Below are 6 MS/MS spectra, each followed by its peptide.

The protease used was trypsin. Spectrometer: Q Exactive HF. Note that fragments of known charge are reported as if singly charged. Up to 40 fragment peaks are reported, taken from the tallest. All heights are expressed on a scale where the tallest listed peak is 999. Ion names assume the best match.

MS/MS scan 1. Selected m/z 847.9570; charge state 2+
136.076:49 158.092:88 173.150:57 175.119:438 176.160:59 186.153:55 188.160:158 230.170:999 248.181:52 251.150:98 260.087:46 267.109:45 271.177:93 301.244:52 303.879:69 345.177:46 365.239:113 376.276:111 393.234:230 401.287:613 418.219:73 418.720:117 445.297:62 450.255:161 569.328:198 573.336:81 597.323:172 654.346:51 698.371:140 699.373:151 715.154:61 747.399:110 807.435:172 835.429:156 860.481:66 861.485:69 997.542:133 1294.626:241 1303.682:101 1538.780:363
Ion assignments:
175.119  y1 +R
401.287  y3 +LL
573.336  y5 +GD
747.399  y7 +SS
860.481  y8 +L
997.542  y9 +H
393.234  b1 +[TMT6plex]-Y
450.255  b2 +G
597.323  b3 +F
698.371  b4 +T
835.429  b5 +H
1294.626  b10
158.092  y1-NH3
271.177  y2-NH3
365.239  a1
569.328  a3
807.435  a5
251.150  HL internal
260.087  SGD internal
345.177  LSSG internal
136.076  immonium Y
230.170  whole tag
861.485  y8 M+1
Possible sequences:
1. [TMT6plex]-YGFTHLSSGDLLR (high)
Chemical formula: C74[13C]4H120N19[15N]O22
Monoisotopic mass: 1693.8991 Da
Error: +0.2 ppm

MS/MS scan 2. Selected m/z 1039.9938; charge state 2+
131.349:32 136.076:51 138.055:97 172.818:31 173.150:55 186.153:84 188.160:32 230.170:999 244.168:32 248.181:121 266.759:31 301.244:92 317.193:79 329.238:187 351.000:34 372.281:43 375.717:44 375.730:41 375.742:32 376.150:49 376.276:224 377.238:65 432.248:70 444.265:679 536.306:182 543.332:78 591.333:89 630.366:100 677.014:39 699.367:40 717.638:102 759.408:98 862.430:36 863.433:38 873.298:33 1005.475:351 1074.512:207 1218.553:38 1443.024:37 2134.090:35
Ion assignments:
376.276  y1 +K[TMT6plex]
536.306  y2 +C[Carbamidomethyl]
699.367  y3 +Y
862.430  y4 +Y
1074.512  y6 +PD
329.238  b1 +[TMT6plex]-V
444.265  b2 +D
543.332  b3 +V
630.366  b4 +S
759.408  b5 +E
1005.475  b7 +MD
301.244  a1
376.150  PDY internal
136.076  immonium Y
230.170  whole tag
863.433  y4 M+1
Possible sequences:
1. [TMT6plex]-VDVSEMDPDYYC[Carbamidomethyl]K[TMT6plex] (high)
Chemical formula: C85[13C]8H141N17[15N]2O30S2
Monoisotopic mass: 2077.9742 Da
Error: -0.6 ppm

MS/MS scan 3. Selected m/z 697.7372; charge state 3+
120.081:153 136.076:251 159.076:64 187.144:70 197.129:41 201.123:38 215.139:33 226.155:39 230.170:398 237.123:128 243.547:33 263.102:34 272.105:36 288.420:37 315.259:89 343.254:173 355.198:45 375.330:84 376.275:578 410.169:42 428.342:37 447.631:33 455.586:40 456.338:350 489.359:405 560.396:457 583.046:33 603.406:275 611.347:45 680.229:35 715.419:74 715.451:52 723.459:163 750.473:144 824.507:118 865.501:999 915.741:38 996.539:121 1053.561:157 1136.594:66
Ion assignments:
376.275  y1 +K[TMT6plex]
489.359  y2 +I
560.396  y3 +A
723.459  y4 +Y
824.507  y5 +T
343.254  b1 +[TMT6plex]-L
456.338  b2 +L
603.406  b3 +F
750.473  b4 +F
865.501  b5 +D
996.539  b6 +M
1053.561  b7 +G
1136.594  b8-H2O
315.259  a1
428.342  a2
159.076  GT internal
187.144  TL-CO internal
197.129  TL-H2O internal
215.139  TL internal
263.102  FD internal
410.169  FFD internal
120.081  immonium F
136.076  immonium Y
230.170  whole tag
Possible sequences:
1. [TMT6plex]-LLFFDMGTLTYAIK[TMT6plex] (high)
Chemical formula: C95[13C]8H161N17[15N]2O24S
Monoisotopic mass: 2090.1892 Da
Error: +0.3 ppm

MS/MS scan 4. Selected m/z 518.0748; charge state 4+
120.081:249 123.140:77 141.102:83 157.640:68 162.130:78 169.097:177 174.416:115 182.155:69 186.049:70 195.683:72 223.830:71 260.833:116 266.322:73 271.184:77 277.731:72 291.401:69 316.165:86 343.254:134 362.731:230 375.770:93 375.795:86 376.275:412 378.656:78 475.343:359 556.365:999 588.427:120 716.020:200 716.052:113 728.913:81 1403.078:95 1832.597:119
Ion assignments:
376.275  y1 +K[TMT6plex]
475.343  y2 +V
588.427  y3 +L
343.254  b1 +[TMT6plex]-L
556.365  b3 +VN
141.102  PA-CO internal
169.097  PA internal
316.165  PAF internal
120.081  immonium F
Possible sequences:
1. [TMT6plex]-LVNPALSELPAFLVK[TMT6plex] (fairly high)
Chemical formula: C93[13C]8H167N19[15N]2O24
Monoisotopic mass: 2068.2702 Da
Error: -0.0 ppm

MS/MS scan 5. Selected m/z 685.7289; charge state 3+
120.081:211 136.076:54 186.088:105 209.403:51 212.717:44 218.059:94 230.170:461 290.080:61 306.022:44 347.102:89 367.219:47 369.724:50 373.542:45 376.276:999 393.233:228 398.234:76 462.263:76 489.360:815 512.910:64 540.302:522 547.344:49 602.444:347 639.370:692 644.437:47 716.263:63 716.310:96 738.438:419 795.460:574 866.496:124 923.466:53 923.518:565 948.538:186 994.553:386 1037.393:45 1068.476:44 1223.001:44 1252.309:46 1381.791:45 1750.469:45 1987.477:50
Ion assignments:
376.276  y1 +K[TMT6plex]
489.360  y2 +L
602.444  y3 +L
948.538  y6 +GC[Carbamidomethyl]E
393.233  b1 +[TMT6plex]-Y
540.302  b2 +F
639.370  b3 +V
738.438  b4 +V
795.460  b5 +G
866.496  b6 +A
923.518  b7 +G
994.553  b8 +A
186.088  GAG internal
218.059  GC[Carbamidomethyl] internal
290.080  C[Carbamidomethyl]E internal
347.102  GC[Carbamidomethyl]E internal
120.081  immonium F
136.076  immonium Y
230.170  whole tag
Possible sequences:
1. [TMT6plex]-YFVVGAGAIGC[Carbamidomethyl]ELLK[TMT6plex] (high)
Chemical formula: C90[13C]8H157N19[15N]2O24S
Monoisotopic mass: 2054.1640 Da
Error: +0.4 ppm

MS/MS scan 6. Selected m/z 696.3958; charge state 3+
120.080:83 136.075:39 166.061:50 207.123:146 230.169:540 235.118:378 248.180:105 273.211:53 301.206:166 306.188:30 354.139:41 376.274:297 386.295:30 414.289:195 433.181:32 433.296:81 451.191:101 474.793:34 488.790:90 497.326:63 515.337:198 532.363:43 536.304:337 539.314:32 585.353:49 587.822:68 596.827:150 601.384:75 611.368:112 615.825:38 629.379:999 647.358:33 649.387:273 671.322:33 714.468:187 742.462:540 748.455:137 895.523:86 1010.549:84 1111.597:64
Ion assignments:
376.274  y1 +K[TMT6plex]
536.304  y2 +C[Carbamidomethyl]
649.387  y3 +L
748.455  y4 +V
895.523  y5 +F
1010.549  y6 +D
1111.597  y7 +T
301.206  b1 +[TMT6plex]-A
414.289  b2 +L
515.337  b3 +T
629.379  b4 +N
742.462  b5 +L
488.790  b7 2+ +PH
539.314  b8 2+ +T
596.827  b9 2+ +D
615.825  y8-H2O 2+
497.326  b3-H2O
611.368  b4-H2O
587.822  b9-H2O 2+
273.211  a1
386.295  a2
601.384  a4
714.468  a5
207.123  PH-CO internal
235.118  PH internal
354.139  HTD internal
451.191  PHTD internal
120.080  immonium F
230.169  whole tag
Possible sequences:
1. [TMT6plex]-ALTNLPHTDFVLC[Carbamidomethyl]K[TMT6plex] (high)
Chemical formula: C89[13C]8H157N21[15N]2O25S
Monoisotopic mass: 2086.1651 Da
Error: +0.2 ppm